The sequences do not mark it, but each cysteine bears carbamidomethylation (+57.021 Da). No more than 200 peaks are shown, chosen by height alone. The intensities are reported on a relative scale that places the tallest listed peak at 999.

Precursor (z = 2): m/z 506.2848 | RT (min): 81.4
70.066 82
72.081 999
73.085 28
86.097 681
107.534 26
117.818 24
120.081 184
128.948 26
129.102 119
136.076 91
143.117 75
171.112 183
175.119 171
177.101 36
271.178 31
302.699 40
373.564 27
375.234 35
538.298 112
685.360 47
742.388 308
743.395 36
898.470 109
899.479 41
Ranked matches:
1. LGVGFYSLR	99%
PTMs: none
Theoretical neutral mass: 1010.5549 Da
Precursor error: +0.1 ppm
Cleavages seen: 7 of 8
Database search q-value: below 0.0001
Order not shown by the fragments: S7-L8
Assigned peaks: 72.081 immonium V, 86.097 immonium L/I, 742.388 y6, 120.081 immonium F, 171.112 b2, 175.119 y1, 538.298 y4, 898.470 y8, 136.076 immonium Y, 143.117 a2, 685.360 y5, 899.479 y8 M+1, 743.395 y6 M+1, 375.234 y3, 271.178 y2-NH3, 73.085 immonium V M+1

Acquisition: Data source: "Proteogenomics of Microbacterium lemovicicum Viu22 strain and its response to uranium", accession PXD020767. In terms of species, the sample is from Microbacterium sp. LEw-1055. Sample conditions: strain: Viu22. Digestion of the proteins employed trypsin. The instrument used was Q Exactive HF.